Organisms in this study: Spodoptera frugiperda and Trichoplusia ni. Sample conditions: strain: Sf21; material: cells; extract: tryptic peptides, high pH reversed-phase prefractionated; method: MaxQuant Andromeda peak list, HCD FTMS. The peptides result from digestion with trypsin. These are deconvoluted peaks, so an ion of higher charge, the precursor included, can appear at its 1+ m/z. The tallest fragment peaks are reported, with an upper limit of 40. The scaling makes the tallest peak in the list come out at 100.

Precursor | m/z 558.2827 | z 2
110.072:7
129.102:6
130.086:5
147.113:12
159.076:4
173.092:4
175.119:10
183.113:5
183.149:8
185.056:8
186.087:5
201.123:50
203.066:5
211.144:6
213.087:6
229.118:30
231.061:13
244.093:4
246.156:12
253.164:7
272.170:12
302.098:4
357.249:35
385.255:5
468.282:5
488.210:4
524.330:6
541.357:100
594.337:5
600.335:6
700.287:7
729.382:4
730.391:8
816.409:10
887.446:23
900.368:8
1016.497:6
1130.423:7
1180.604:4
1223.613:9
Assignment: VEASENEPIK
Conf.: 99%
Mods: none
Calculated monoisotopic mass: 1114.5506 Da
Mass error: +0.2 ppm
Explained intensity: 40%
Cleavages seen: 7 of 9
Observed mass: 1114.551 Da
Order taken from the database: N6-E7, P8-I9
Ion assignments: 147.113 y1; 357.249 y3; 600.335 y5; 729.382 y6; 816.409 y7; 887.446 y8; 1016.497 y9; 229.118 b2; 129.102 y1-H2O; 130.086 y1-NH3; 468.282 y4-H2O; 201.123 a2